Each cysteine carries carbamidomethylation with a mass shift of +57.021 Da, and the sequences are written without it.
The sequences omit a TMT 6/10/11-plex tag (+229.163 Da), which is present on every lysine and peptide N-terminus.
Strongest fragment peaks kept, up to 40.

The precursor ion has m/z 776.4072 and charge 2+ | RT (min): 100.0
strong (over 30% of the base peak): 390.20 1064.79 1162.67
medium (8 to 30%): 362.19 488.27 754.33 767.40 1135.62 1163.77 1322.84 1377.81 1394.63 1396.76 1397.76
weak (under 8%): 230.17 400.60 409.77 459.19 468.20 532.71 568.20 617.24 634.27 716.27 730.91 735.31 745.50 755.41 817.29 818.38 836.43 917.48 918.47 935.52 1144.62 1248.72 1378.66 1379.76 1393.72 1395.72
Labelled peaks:
* 488.27 = y4
* 918.47 = y8
* 1162.67 = y10 +PF
* 390.20 = b1 +C
* 634.27 = b3 +PF
* 735.31 = b4 +T
* 836.43 = b5 +T
* 935.52 = b6 +V
* 1064.79 = b7 +E
* 1135.62 = b8 +A
* 1248.72 = b9 +L
* 1377.81 = b10 +E
* 1144.62 = y10-18
* 818.38 = b5-18
* 917.48 = b6-18
* 362.19 = a1
* 459.19 = a2
* 767.40 = precursor-18^2
* 1163.77 = y10+i
* 1378.66 = b10+i
Peptide: CPFTTVEALER - 99%
PTMs: only the fixed ones
Formula: C65[13C]4H111N16[15N]O21S
Calculated mass: 1550.7966 Da
Precursor error: +2.1 ppm
Source protein: Pyruvate:ferredoxin oxidoreductase (PAPYR_12211, A0ABQ8U3W5)
Organism: Paratrimastix pyriformis
Measured neutral mass: 1550.800 Da
Peptide ends: one end was not made by the enzyme

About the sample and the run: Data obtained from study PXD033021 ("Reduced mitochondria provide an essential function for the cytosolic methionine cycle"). Organism(s): Paratrimastix pyriformis. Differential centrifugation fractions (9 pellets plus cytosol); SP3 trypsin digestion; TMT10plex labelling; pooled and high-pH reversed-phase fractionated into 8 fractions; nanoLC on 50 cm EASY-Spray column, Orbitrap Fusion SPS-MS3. Sample conditions: material: cells; tmt channels: differential centrifugation subcellular fractions (LOPIT). Protease used: trypsin. Run on Orbitrap Fusion, fragmented with CID. Fragment m/z values are accurate only to about 0.5.